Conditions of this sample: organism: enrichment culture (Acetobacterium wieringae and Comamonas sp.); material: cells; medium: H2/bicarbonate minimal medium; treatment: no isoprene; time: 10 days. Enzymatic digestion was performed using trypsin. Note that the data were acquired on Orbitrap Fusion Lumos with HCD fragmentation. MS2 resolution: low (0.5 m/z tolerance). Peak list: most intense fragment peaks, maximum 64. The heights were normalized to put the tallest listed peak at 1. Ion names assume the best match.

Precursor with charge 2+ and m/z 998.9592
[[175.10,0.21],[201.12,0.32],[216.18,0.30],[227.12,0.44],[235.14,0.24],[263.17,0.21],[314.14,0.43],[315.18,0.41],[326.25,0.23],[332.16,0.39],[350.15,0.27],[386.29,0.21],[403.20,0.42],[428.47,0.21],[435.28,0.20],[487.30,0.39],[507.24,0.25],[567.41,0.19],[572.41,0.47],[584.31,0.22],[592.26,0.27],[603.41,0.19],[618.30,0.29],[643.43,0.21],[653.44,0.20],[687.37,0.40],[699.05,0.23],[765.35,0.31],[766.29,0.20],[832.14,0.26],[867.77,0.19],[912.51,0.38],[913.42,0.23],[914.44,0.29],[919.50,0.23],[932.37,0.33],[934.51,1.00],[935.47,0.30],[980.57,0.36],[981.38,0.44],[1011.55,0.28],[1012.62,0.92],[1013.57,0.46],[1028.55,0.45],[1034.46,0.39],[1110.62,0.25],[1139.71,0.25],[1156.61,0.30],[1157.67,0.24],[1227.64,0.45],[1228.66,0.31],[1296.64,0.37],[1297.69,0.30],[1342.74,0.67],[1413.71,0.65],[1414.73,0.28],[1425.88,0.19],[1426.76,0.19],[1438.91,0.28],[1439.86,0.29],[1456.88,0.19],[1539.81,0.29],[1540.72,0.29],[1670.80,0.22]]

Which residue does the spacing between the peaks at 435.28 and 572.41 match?
A difference of 137.13 is observed; it matches histidine (H), residue mass 137.06.

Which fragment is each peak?
175.10 is y1 +R | 435.28 is y3 +LF | 572.41 is y4 +H | 687.37 is y5 +D | 914.44 is y7 +QV | 1028.55 is y8 +N | 1156.61 is y9 +Q | 1227.64 is y10 +A | 1342.74 is y11 +D | 1413.71 is y12 +A | 263.17 is b2 +DF | 350.15 is b3 +S | 584.31 is b5 +AY | 1011.55 is y8-NH3 | 332.16 is b3-H2O | 403.20 is b4-H2O | 235.14 is a2 | 1157.67 is y9 isotope | 1228.66 is y10 isotope | 1414.73 is y12 isotope

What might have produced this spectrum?
DFSAYADAQNQVDHLFR (99%)

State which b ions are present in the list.
b2, b3 and b5.

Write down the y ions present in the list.
y1, y3, y4, y5, y7, y8, y9, y10, y11 and y12.

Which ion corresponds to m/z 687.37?
The signal at m/z 687.37 corresponds to y5, namely the last 5 residues (DHLFR), charge 1+.